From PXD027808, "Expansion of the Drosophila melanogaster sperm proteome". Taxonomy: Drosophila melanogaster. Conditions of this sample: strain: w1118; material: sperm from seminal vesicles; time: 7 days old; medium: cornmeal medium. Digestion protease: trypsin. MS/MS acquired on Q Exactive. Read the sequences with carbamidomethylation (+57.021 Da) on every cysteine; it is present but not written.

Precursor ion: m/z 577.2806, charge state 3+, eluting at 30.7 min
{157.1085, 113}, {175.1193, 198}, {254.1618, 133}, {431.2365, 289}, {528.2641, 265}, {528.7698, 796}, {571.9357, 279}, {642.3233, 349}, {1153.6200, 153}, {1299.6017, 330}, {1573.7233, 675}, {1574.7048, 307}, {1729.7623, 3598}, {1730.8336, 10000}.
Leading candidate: RPSVSDQEREDQQR
Conf.: 90%
PTMs: none
Formula: C67H112N26O28
Precursor error: +3.5 ppm
Bonds covered: 6 of 13
From protein: Male fertility factor kl3 (kl-3, A8Y5B7)
Protein positions: 27-40
Protein's organism: Drosophila melanogaster
Fragment matches: 175.1193 = y1; 431.2365 = y3; 1573.7233 = y13; 254.1618 = b2; 642.3233 = b6; 528.2641 = b9^2; 1299.6017 = b11; 157.1085 = y1-H2O